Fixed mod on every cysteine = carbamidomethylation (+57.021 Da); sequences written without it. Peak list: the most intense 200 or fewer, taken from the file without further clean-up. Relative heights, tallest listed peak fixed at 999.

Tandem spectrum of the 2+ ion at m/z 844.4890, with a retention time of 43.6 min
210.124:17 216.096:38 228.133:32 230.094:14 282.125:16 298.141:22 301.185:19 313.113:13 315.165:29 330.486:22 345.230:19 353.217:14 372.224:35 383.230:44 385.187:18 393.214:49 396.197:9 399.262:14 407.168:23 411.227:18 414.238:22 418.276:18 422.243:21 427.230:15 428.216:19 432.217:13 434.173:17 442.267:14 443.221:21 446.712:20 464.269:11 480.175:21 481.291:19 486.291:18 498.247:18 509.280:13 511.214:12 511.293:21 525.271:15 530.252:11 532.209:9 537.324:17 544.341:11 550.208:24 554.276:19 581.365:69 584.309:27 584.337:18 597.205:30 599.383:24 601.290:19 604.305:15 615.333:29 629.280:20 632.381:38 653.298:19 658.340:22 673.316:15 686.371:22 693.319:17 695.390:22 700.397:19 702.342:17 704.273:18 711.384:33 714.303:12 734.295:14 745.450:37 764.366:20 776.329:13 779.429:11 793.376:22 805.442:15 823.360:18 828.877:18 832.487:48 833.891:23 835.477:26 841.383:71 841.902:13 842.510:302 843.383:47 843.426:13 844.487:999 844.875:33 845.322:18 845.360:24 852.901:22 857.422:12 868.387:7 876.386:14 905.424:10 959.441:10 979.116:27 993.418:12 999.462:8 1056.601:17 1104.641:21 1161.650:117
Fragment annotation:
y3+ +VAR	345.23
y6+ +SIS	632.38
y7+ +I	745.45
y8+ +S	832.49
y11+ +GSK	1104.64
y12+ +G	1161.65
b4+	414.24
b6+ +LG	584.34
b11+	1056.60
y6-NH3+	615.33
y14-NH3++	686.37
prec-H2O++	835.48
prec++	844.49
Possible sequences:
1) SLVNLGGSKSISISVAR, 90%
Molecular formula: C72H130N22O24
Error: +0.4 ppm
Share of listed intensity explained: 41%
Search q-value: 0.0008
Protein: Keratin, type II cytoskeletal 1 (KRT1, P04264)
Neutral mass: 1686.963 Da

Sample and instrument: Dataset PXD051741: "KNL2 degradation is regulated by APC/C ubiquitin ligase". organism=Arabidopsis thaliana. Sample conditions: extract: IgG bead affinity purification, in-gel tryptic digest. Enzyme: trypsin. Tandem mass spectra were obtained on maXis.